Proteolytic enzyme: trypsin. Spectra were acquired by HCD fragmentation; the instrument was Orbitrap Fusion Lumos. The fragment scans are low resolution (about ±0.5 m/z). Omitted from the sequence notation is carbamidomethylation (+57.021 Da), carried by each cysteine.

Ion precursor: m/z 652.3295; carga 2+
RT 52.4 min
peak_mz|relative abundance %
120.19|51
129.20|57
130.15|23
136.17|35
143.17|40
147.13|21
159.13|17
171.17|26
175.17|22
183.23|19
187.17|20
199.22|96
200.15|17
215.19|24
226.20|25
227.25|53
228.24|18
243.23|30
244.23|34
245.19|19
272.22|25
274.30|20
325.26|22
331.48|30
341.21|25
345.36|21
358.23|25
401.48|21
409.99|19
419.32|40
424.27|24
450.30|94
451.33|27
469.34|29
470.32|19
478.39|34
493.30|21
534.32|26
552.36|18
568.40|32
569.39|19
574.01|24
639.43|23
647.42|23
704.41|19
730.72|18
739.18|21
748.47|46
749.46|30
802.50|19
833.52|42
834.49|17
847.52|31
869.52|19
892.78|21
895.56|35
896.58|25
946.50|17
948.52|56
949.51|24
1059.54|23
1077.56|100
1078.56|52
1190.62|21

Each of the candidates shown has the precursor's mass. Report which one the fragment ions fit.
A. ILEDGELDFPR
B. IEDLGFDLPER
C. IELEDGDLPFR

Final answer: A, ILEDGELDFPR. Matched b and y ions by option: 10 for A, 7 for B and 8 for C.

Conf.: confident, 99%
What each peak is: 120.19 is Imm-F | 175.17 is y1 | 199.22 is a2 | 227.25 is b2 | 272.22 is y2 | 419.32 is y3 | 534.32 is y4 | 639.43 is b6-H2O | 647.42 is y5 | 833.52 is y7 | 834.49 is y7 M+1 | 948.52 is y8 | 949.51 is y8 M+1 | 1059.54 is y9-H2O | 1077.56 is y9 | 1078.56 is y9 M+1 | 1190.62 is y10